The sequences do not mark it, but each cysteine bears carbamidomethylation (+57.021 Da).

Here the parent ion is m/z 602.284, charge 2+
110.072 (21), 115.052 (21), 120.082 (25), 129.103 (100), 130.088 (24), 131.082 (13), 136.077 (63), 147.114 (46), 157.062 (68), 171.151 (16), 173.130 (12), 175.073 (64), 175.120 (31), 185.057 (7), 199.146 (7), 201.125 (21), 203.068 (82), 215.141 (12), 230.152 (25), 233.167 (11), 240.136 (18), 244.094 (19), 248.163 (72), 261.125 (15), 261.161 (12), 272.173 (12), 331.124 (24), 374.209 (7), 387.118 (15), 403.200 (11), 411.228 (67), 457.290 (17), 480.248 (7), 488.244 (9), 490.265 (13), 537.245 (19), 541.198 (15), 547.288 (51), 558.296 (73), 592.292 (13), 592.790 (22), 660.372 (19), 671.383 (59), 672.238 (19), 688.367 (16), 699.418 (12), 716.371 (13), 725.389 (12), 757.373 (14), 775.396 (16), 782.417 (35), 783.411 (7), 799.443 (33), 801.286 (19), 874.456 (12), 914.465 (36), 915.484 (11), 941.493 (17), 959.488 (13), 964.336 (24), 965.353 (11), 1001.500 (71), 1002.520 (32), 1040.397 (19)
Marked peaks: 120.082: immonium F, 129.103: y1-H2O, 130.088: y1-NH3, 136.077: immonium Y, 147.114: y1, 175.073: a2, 185.057: b2-H2O, 203.068: b2, 230.152: y2-H2O, 233.167: int(LF-CO), 244.094: int(DQ), 248.163: y2, 261.161: int(LF), 387.118: b4-H2O, 411.228: y3, 558.296: y4, 671.383: y5, 782.417: y6-NH3, 799.443: y6, 914.465: y7, 1001.500: y8
ID: SDSDQLFYTK
Probability: 99%
PTMs: none | Calculated monoisotopic mass: 1202.5455 Da | Matched intensity: 55% | Backbone bonds with an ion: 8 of 9 | Measured neutral mass: 1202.553 Da | Order taken from the database: S1-D2

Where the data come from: The biological source of the sample is Homo sapiens. Fragmentation: HCD.